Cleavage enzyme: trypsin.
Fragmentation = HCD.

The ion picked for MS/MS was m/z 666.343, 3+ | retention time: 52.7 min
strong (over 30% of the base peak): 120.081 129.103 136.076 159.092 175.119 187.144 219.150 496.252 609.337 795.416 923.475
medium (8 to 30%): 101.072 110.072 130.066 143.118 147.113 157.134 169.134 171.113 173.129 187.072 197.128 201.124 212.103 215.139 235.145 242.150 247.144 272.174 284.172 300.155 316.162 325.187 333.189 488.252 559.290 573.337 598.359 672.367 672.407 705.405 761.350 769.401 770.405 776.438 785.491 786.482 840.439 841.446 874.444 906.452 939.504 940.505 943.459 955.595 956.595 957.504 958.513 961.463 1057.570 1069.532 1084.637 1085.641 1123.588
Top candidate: ADIKEM(+15.99)GLSLQWLYSAR
ID confidence: high
Modifications: oxidation on M6
Formula: C89H141N23O27S
Calculated monoisotopic mass: 1996.0088 Da
Matched intensity: 48%
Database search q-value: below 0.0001
Source protein: Transferrin receptor protein 1 (TFRC, P02786)
Species: Homo sapiens
Neutral mass: 1996.007 Da
Residues whose order the peaks leave open: A1-D2, K4-G7, S15-A16
Peak labels: 101.072 immonium Q, 136.076 immonium Y, 143.118 GL-CO internal, 159.092 immonium W, 171.113 GL internal, 173.129 LS-CO internal, 175.119 y1, 187.072 b2, 201.124 LS internal, 242.150 LQ internal, 300.155 b3, 316.162 y3-NH3, 333.189 y3, 496.252 y4, 609.337 y5, 761.350 b7, 795.416 y6, 840.439 y14-H2O^2, 906.452 y7-NH3, 923.475 y7, 943.459 b9-H2O, 961.463 b9, 1123.588 y9
Probably co-isolated: IPNIYAIGDVVAGPM(+15.99)LAHK (3+, m/z 665.70): 147.113 y1, 284.172 y2, 325.187 b3, 769.401 y7, 939.504 y9, 957.504 b9